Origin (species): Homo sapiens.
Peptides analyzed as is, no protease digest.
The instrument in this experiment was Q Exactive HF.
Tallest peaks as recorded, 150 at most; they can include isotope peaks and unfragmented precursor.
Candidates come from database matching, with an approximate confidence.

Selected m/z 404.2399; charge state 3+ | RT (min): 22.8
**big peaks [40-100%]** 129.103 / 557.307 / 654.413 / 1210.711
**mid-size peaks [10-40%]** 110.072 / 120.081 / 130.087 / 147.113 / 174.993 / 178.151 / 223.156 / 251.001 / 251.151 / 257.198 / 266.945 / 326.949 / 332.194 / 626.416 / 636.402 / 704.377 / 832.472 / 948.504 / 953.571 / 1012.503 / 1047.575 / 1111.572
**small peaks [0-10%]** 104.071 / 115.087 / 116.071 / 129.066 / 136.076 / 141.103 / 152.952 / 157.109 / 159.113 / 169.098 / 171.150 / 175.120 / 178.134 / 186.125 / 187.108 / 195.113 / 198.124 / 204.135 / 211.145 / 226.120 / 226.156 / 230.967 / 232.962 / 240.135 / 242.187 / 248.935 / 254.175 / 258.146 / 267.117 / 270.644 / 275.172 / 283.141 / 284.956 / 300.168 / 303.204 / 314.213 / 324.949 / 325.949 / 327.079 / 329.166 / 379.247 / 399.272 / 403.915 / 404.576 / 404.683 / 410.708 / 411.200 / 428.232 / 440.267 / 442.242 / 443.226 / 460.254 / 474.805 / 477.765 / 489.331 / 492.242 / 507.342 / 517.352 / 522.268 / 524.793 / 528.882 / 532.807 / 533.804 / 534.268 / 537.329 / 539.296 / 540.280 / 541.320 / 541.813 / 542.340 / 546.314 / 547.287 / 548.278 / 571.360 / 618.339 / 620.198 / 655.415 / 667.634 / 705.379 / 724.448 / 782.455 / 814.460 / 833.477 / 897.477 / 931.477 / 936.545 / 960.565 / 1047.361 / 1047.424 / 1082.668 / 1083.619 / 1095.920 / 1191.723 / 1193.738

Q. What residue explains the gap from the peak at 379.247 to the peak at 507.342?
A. The distance between the peaks is 128.095, which fits the residue mass of lysine (K), 128.095.

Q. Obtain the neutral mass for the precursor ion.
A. 1209.698 Da = 3 × (m/z − 1.00728).

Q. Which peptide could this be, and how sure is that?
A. HLKKFPQGQK
Conf.: 99%

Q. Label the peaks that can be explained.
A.
  110.07 imm. H
  120.08 imm. F
  129.10 y1-H2O
  130.09 y1-NH3
  147.11 y1
  198.12 internal-PQ-CO
  223.16 a2
  226.12 internal-PQ
  242.19 internal-LK
  251.15 b2
  254.18 b4++
  257.20 internal-KK
  258.15 y2-NH3
  270.64 y5-NH3++
  275.17 y2
  283.14 internal-PQG
  332.19 y3
  379.25 b3
  411.20 internal-PQGQ
  440.27 b7++
  442.24 y4-H2O
  443.23 y4-NH3
  460.25 y4
  489.33 b4-H2O
  507.34 b4
  517.35 internal-LKKF
  532.81 b9++
  537.33 y9++
  540.28 y5-NH3
  557.31 y5
  626.42 a5
  636.40 b5-H2O
  654.41 b5
  655.42 b5 isotope
  704.38 y6
  705.38 y6 isotope
  832.47 y7
  833.48 y7 isotope
  936.55 b8
  960.57 y8
  1047.58 b9-NH3
  1210.71 precursor

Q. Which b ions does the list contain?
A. b2, b3, b4, b5, b7, b8 and b9.

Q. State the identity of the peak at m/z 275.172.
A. For m/z 275.172, the assignment is y2: the last 2 residues (QK), charge 1+.

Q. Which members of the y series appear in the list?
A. y1, y2, y3, y4, y5, y6, y7, y8 and y9.

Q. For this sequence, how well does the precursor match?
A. With a calculated m/z of 404.2400, the error comes to -0.3 ppm.